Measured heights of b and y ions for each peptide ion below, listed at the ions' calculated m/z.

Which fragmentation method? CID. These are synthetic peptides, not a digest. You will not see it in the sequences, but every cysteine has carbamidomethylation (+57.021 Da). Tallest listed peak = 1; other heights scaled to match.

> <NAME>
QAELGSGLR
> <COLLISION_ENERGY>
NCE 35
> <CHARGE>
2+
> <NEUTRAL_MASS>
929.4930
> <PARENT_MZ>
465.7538
329.146/0.067 = b3
345.224/0.267 = y3
432.257/0.267 = y4
442.230/0.133 = b4
489.278/1.000 = y5
602.362/0.267 = y6
731.405/0.133 = y7

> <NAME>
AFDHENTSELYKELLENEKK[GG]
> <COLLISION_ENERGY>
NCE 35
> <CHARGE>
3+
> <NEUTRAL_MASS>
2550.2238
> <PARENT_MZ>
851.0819
261.156/0.150 = y1
334.140/0.020 = b3
357.646/0.020 = b6^2
381.193/0.010 = y5^2
389.251/0.210 = y2
408.170/0.010 = b7^2
451.686/0.010 = b8^2
471.199/0.090 = b4
516.207/0.040 = b9^2
518.293/0.110 = y3
558.798/0.020 = y8^2
572.749/0.090 = b10^2
600.241/0.180 = b5
622.846/0.230 = y9^2
632.336/0.480 = y4
654.281/0.030 = b11^2
704.378/0.150 = y10^2
714.284/0.090 = b6
718.328/0.060 = b12^2
761.379/1.000 = y5
782.849/0.240 = b13^2
815.332/0.190 = b7
825.441/0.120 = y12^2
839.391/0.380 = b14^2
868.957/0.080 = y13^2
874.463/0.640 = y6
895.933/0.260 = b15^2
902.364/0.050 = b8
919.481/0.100 = y14^2
960.455/0.090 = b16^2
976.502/0.130 = y15^2
987.547/0.430 = y7
1017.476/0.070 = b17^2
1031.406/0.310 = b9
1041.023/0.440 = y16^2
1081.997/0.210 = b18^2
1109.553/0.280 = y17^2
1116.589/0.440 = y8
1144.491/0.490 = b10
1146.045/0.520 = b19^2
1167.066/0.060 = y18^2
1244.684/0.100 = y9
1307.554/0.510 = b11
1407.748/0.040 = y10
1435.649/0.040 = b12
1677.776/0.010 = b14
1790.859/0.010 = b15
1919.902/0.010 = b16

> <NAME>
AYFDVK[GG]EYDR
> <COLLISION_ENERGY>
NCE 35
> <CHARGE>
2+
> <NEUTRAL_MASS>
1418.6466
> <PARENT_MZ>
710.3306
235.108/0.080 = b2
290.146/0.070 = y2
382.176/0.040 = b3
412.698/0.020 = y5^2
453.209/0.190 = y3
462.233/0.090 = y6^2
497.203/0.150 = b4
519.746/0.040 = y7^2
582.252/0.370 = y4
593.280/1.000 = y8^2
596.271/0.170 = b5
674.812/0.100 = y9^2
824.390/0.690 = y5
838.409/0.150 = b6
923.458/0.200 = y6
967.452/0.080 = b7
1038.485/0.350 = y7
1130.515/0.060 = b8
1185.553/0.190 = y8
1245.542/0.070 = b9

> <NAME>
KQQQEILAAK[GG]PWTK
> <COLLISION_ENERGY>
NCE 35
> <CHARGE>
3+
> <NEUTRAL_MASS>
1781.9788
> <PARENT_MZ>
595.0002
248.160/0.030 = y2
257.161/0.020 = b2
321.664/0.040 = b5^2
378.206/0.080 = b6^2
385.219/0.180 = b3
422.737/0.200 = y6^2
434.748/0.200 = b7^2
458.256/0.320 = y7^2
470.267/0.160 = b8^2
505.785/0.060 = b9^2
513.278/0.130 = b4
514.798/0.240 = y8^2
531.293/1.000 = y4
571.340/0.050 = y9^2
626.854/0.280 = b10^2
635.861/0.030 = y10^2
642.321/0.250 = b5
675.380/0.010 = b11^2
699.891/0.060 = y11^2
755.405/0.480 = b6
763.920/0.010 = y12^2
768.420/0.030 = b12^2
773.430/0.310 = y5
818.944/0.060 = b13^2
827.949/0.080 = y13^2
844.468/0.420 = y6
868.489/0.310 = b7
915.505/0.380 = y7
939.526/0.170 = b8
1010.563/0.180 = b9
1028.589/0.130 = y8

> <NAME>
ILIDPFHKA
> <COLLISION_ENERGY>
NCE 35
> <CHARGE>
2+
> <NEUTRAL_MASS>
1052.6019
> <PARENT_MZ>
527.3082
218.150/0.050 = y2
227.175/0.510 = b2
300.169/0.030 = y5^2
340.259/0.090 = b3
355.209/0.040 = y3
357.682/0.020 = y6^2
414.224/0.450 = y7^2
418.737/0.020 = b7^2
455.286/0.350 = b4
470.766/0.260 = y8^2
482.784/0.210 = b8^2
502.277/0.030 = y4
552.339/0.010 = b5
599.330/0.710 = y5
699.408/0.010 = b6
714.357/0.450 = y6
827.441/1.000 = y7
836.466/0.140 = b7
940.525/0.040 = y8
964.561/0.020 = b8

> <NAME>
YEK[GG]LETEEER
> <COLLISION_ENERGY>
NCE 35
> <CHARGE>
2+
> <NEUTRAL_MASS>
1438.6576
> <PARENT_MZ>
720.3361
293.113/0.070 = b2
304.162/0.130 = y2
433.204/0.130 = y3
535.251/0.520 = b3
562.247/0.120 = y4
574.283/1.000 = y8^2
638.804/0.080 = y9^2
648.335/0.320 = b4
663.294/0.890 = y5
777.378/0.180 = b5
792.337/0.680 = y6
878.425/0.060 = b6
905.421/0.850 = y7
1007.468/0.080 = b7
1136.511/0.080 = b8
1147.559/0.180 = y8
1265.553/0.040 = b9

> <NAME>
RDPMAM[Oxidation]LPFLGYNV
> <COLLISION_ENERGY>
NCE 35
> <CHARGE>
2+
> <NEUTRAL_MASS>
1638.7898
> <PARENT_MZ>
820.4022
232.129/0.010 = y2
272.135/0.030 = b2
395.193/0.020 = y3
452.214/0.080 = y4
500.229/0.070 = b4
538.257/0.020 = b9^2
565.298/0.170 = y5
571.266/0.060 = b5
594.799/0.100 = b10^2
623.310/0.140 = b11^2
704.841/0.430 = b12^2
712.366/0.060 = y6
718.301/0.250 = b6
761.863/1.000 = b13^2
809.419/0.320 = y7
831.385/0.600 = b7
922.503/0.190 = y8
928.438/0.020 = b8
1069.539/0.040 = y9
1075.506/0.230 = b9
1140.576/0.060 = y10
1188.590/0.410 = b10
1245.612/0.120 = b11
1368.669/0.060 = y12
1408.675/0.200 = b12

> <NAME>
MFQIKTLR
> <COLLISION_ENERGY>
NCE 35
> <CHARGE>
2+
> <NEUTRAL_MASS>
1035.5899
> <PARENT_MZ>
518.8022
175.119/0.469 = y1
259.176/0.125 = y4^2
279.116/0.219 = b2
288.203/0.250 = y2
375.204/0.188 = b6^2
379.748/0.625 = y6^2
389.251/0.781 = y3
407.175/0.875 = b3
431.746/0.406 = b7^2
453.282/1.000 = y7^2
630.430/0.969 = y5
648.354/0.750 = b5
749.401/0.188 = b6
758.488/0.688 = y6
862.486/0.281 = b7
905.557/0.156 = y7